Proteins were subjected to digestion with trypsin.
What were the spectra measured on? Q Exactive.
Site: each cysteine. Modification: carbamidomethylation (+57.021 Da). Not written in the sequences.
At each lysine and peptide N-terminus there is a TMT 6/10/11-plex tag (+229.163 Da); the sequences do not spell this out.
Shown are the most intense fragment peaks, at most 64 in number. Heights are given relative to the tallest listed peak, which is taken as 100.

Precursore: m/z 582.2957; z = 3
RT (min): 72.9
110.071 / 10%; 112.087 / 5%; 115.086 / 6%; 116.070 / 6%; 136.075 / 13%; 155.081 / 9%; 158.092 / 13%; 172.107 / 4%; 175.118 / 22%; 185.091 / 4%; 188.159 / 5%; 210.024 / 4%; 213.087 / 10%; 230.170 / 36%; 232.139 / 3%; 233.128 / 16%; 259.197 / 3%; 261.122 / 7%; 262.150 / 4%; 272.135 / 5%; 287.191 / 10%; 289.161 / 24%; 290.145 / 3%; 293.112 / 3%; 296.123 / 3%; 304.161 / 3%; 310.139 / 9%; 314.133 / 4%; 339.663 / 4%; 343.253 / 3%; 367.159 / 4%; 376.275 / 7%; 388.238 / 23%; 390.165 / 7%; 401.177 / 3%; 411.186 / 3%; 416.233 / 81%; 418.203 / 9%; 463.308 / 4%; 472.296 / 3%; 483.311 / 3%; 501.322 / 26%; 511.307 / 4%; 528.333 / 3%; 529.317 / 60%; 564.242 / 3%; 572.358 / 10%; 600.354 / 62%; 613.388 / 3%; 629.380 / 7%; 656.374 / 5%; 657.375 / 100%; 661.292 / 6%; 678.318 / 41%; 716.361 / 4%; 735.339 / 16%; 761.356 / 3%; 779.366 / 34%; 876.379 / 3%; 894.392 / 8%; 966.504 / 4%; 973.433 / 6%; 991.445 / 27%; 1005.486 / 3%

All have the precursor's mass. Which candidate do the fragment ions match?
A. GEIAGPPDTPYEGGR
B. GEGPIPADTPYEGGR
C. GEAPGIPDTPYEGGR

A, peptide GEIAGPPDTPYEGGR.

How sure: 99%
Ions assigned: 112.087: immonium R-NH3, 136.075: immonium Y, 155.081: int(GP), 158.092: y1-NH3, 175.118: y1, 185.091: int(PD-CO), 213.087: int(PD), 230.170: tag ion, 232.139: y2, 233.128: int(PY-CO), 259.197: a1, 261.122: int(PY), 272.135: y3-NH3, 287.191: b1, 289.161: y3, 293.112: int(YE), 296.123: int(PDT-H2O), 310.139: int(PPD), 314.133: int(PDT), 339.663: y6^2, 367.159: int(GPPD), 388.238: a2, 390.165: int(PYE), 401.177: y4-NH3, 411.186: int(PPDT), 416.233: b2, 418.203: y4, 501.322: a3, 511.307: b3-H2O, 529.317: b3, 564.242: y5-NH3, 572.358: a4, 600.354: b4, 629.380: a5, 657.375: b5, 661.292: y6-NH3, 678.318: y6, 761.356: y7-H2O, 779.366: y7, 876.379: y8-H2O, 894.392: y8, 966.504: b8, 973.433: y9-H2O, 991.445: y9